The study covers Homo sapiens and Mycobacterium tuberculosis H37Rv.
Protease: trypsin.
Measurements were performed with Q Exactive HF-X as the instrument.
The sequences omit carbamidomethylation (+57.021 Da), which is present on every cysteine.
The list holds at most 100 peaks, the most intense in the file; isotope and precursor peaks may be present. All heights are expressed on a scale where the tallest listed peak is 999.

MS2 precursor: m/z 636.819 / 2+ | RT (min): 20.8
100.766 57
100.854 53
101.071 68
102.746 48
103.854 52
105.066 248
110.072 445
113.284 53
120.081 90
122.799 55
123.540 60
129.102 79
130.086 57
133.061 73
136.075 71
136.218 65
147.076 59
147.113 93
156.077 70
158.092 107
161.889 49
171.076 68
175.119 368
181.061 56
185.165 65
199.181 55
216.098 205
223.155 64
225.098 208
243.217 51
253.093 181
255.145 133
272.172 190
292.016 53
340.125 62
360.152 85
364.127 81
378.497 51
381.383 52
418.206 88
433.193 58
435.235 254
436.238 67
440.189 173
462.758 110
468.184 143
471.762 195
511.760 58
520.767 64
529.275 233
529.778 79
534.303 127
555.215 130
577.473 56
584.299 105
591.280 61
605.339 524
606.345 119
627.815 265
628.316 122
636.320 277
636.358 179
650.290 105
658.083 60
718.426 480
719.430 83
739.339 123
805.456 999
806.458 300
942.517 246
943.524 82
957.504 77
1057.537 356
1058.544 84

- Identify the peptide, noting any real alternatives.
  SQDHSLAVYPR, confident, 99%

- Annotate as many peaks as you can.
  805.456 → y(7)
605.339 → y(5)
718.426 → y(6)
110.072 → immonium H
175.119 → y(1)
1057.537 → y(9)
806.458 → y(7) iso1
627.815 → precursor-H2O^2+
435.235 → y(3)
942.517 → y(8)
529.275 → y(9)^2+
225.098 → internal HS
216.098 → b(2)
471.762 → y(8)^2+
272.172 → y(2)
253.093 → internal DH
440.189 → a(4)
468.184 → b(4)
255.145 → y(2)-NH3
555.215 → b(5)
534.303 → y(4)
739.339 → b(7)
628.316 → precursor-H2O^2+ iso1
606.345 → y(5) iso1
462.758 → y(8)-H2O^2+
158.092 → y(1)-NH3
584.299 → y(10)-H2O^2+
650.290 → b(6)-H2O
418.206 → y(3)-NH3
1058.544 → y(9) iso1
719.430 → y(6) iso1
943.524 → y(8) iso1
529.778 → y(9)^2+ iso1
136.075 → immonium Y
101.071 → immonium Q
436.238 → y(3) iso1
520.767 → y(9)-NH3^2+
340.125 → internal DHS

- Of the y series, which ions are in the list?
  y1, y2, y3, y4, y5, y6, y7, y8 and y9.

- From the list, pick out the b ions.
  b2, b4, b5 and b7.

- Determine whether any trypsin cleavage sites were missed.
  None present.

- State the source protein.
  Transcriptional regulator MraZ (mraZ, P9WJN9, Mycobacterium tuberculosis), residues 35 to 45.